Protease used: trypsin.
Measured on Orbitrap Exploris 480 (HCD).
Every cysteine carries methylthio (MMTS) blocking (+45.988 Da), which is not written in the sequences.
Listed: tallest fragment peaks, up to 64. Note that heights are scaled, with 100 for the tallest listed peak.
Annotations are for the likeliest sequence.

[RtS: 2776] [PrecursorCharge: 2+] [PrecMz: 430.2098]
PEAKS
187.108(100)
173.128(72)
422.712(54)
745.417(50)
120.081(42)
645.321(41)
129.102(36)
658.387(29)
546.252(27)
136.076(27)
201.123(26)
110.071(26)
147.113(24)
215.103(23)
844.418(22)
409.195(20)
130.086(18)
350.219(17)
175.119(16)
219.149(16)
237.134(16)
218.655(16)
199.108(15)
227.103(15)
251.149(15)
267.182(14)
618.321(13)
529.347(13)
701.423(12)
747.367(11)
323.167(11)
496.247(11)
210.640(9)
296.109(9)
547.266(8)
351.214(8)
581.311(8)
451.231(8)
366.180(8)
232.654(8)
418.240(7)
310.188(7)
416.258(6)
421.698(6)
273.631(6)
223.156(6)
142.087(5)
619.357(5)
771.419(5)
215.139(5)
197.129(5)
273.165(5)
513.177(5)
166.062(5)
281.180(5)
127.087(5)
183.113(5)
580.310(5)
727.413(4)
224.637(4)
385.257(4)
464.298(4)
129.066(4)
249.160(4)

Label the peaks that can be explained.
110.071  immonium H
129.102  y1-H2O
130.086  y1-NH3
147.113  y1
187.108  a2
215.103  b2
273.631  y4++
296.109  y2
323.167  y5++
350.219  internal VHL
409.195  y3
421.698  parent-NH3++
451.231  b4
546.252  y4
645.321  y5

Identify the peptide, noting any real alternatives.
DVVHLCK - probable, 90%